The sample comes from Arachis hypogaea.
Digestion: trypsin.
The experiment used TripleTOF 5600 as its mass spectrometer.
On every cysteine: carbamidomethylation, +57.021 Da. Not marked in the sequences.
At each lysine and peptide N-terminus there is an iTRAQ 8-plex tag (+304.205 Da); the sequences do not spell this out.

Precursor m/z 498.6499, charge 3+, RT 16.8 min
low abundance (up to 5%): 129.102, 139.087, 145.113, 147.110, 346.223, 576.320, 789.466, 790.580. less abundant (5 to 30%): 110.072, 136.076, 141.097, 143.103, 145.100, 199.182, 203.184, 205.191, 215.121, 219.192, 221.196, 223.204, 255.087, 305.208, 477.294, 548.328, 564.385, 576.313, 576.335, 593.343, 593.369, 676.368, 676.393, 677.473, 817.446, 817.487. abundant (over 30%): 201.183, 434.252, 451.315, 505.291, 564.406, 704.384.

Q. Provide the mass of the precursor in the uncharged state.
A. With 1.00728 as the proton mass, (m/z − 1.00728) × 3 = 1492.928 Da.

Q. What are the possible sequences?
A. EAAQIIIK
Estimated probability: 99%

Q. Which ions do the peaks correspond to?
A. 451.315 y1, 564.406 y2, 677.473 y3, 790.580 y4, 434.252 b1, 505.291 b2, 576.335 b3, 704.384 b4, 817.487 b5, 477.294 a2, 548.328 a3, 676.393 a4, 789.466 a5, 305.208 intact tag

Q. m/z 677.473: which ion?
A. m/z 677.473 is assigned as y3, that is, the last 3 residues (IIK), charge 1+.

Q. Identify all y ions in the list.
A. y1, y2, y3 and y4.

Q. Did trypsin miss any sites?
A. No missed cleavages.

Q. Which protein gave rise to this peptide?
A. phosphoglucomutase (alpha-D-glucose-1,6-bisphosphate-dependent) (DS421_19g675230, A0A6B9VF09), residues 138 to 145 (other genes whose proteins hold it: 2).